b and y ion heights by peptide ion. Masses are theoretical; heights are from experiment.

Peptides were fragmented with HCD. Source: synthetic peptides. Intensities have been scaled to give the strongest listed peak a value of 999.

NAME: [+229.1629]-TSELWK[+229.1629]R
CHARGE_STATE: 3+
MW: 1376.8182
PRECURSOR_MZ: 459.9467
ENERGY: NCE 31
       mz intensity       ion
  175.119       589        y1
  266.692        20      y2^2
  331.218        50        b1
  359.732        60      y3^2
  416.274       999      y4^2
  418.250       100        b2
  480.795        20      y5^2
  524.311       120      y6^2
  547.292       859        b3
  602.361       769      b6^2
  660.377       390        b4
  718.456        20        y3
  846.456        60        b5
//

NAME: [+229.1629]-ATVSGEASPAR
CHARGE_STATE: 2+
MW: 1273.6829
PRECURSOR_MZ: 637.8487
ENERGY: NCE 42
       mz intensity       ion
  175.119       999        y1
  301.207       601        b1
  343.209       322        y3
  402.255       569        b2
  430.241       140        y4
  501.278       451        y5
  588.355       301        b4
  630.321        32        y6
  645.377       322        b5
  687.342       161        y7
  774.419       806        b6
  845.457       387        b7
  873.442       193        y9
  932.489       322        b8
  974.490       322       y10
//

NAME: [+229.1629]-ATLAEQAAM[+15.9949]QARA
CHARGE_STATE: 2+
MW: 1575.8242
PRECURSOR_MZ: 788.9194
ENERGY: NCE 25
       mz intensity       ion
  246.156       182        y2
  301.207       999        b1
  317.193       130        y3
  402.255       610        b2
  445.252       156        y4
  515.339       726        b3
  586.376       493        b4
  715.419       973        b5
  734.361       156        y7
  744.396       895     b12^2
  843.477       298        b6
  862.420       350        y8
  914.514       298        b7
  985.552       376        b8
  991.463       234        y9
 1062.500       350       y10
 1132.587       182        b9
 1276.631       234       y12
//

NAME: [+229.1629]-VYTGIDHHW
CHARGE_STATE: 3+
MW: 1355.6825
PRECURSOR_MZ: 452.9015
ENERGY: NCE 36
       mz intensity       ion
  205.097       140        y1
  329.239       999        b1
  342.156       539        y2
  479.215       160        y3
  492.302       719        b2
  593.350       260        b3
  594.242       120        y4
  650.371       549        b4
  764.347        90        y6
  878.482       220        b6
 1015.541        50        b7
//